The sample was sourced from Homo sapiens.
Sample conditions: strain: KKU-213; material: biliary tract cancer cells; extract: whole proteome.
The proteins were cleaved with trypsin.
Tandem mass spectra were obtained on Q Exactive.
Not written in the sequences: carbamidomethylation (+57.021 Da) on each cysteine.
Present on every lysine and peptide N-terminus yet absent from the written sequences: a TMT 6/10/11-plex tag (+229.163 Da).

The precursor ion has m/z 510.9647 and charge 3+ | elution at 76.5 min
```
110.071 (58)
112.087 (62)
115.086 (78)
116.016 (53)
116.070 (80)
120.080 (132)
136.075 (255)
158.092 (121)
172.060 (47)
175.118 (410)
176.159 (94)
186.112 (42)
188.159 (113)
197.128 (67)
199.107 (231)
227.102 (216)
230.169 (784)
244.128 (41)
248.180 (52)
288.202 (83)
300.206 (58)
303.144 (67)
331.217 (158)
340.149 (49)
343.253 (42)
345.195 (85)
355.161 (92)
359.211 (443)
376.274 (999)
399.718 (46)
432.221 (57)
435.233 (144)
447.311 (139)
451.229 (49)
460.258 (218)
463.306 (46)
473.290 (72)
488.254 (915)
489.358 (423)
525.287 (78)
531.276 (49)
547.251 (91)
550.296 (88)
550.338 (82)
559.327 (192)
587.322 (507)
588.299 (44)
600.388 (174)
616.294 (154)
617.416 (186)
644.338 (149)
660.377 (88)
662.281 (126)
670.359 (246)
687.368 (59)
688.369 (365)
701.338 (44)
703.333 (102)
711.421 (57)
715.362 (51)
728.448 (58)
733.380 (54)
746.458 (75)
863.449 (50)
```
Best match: EEVTPEQLK, almost certain, 99%
Molecular formula: C62[13C]8H117N13[15N]2O22; Theoretical neutral mass: 1529.8707 Da; Mass error: +1.0 ppm; Intensity explained: 62%; Cleavages seen: 8 of 8; Protein match: Probable U3 small nucleolar RNA-associated protein 11 (UTP11, Q9Y3A2); Location: 87-95; Order taken from the database: none
Peak labels: 199.107 [int. TP], 227.102 [int. PE], 230.169 [whole tag], 331.217 [a1], 355.161 [int. PEQ], 359.211 [b1], 376.274 [y1], 460.258 [a2], 488.254 [b2], 489.358 [y2], 559.327 [a3], 587.322 [b3], 600.388 [y3-NH3], 617.416 [y3], 660.377 [a4], 670.359 [b4-H2O], 688.369 [b4], 728.448 [y4-H2O], 746.458 [y4]